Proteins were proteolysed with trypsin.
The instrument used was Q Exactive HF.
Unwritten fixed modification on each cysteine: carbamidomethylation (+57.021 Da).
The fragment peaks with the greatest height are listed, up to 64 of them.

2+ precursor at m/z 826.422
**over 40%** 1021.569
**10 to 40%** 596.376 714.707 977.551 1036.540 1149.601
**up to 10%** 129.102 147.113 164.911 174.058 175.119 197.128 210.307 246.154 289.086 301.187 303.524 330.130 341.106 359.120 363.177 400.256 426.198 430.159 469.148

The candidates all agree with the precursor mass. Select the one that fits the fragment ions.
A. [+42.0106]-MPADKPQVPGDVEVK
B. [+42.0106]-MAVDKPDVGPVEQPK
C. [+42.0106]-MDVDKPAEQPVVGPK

[+42.0106]-MDVDKPAEQPVVGPK, labeled C. Count of matched b and y ions: 2 for A, 2 for B and 7 for C.

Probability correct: 99%
Ion assignments:
m/z 129.102: y1-H2O
m/z 147.113: y1
m/z 174.058: b1
m/z 197.128: internal PV
m/z 289.086: b2
m/z 301.187: y3
m/z 330.130: internal DVD
m/z 400.256: y4
m/z 426.198: internal PAEQ
m/z 596.376: y6
m/z 1021.569: y10